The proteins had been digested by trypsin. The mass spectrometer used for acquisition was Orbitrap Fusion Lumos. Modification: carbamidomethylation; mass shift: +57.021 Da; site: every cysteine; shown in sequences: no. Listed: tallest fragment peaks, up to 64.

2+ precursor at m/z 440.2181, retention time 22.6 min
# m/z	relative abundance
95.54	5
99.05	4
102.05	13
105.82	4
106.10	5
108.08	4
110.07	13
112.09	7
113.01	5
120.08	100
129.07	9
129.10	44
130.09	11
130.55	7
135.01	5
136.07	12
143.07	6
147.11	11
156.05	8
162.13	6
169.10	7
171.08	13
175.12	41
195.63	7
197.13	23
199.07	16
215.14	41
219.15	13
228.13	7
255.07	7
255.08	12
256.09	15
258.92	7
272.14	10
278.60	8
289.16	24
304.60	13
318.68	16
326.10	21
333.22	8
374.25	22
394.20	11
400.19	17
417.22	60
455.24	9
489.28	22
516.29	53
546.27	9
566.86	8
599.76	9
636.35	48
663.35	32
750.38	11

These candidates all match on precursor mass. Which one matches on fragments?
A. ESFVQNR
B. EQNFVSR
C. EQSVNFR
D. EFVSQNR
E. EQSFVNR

A (ESFVQNR). Matched b and y ion counts: 6 for A, 2 for B, 2 for C, 4 for D and 3 for E.

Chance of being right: 0.99
Peak identities: 102.05 is a1 | 112.09 is immonium R-NH3 | 120.08 is immonium F | 175.12 is y1 | 199.07 is b2-H2O | 228.13 is internal VQ | 272.14 is y2-NH3 | 289.16 is y2 | 400.19 is y3-NH3 | 417.22 is y3 | 516.29 is y4 | 663.35 is y5 | 750.38 is y6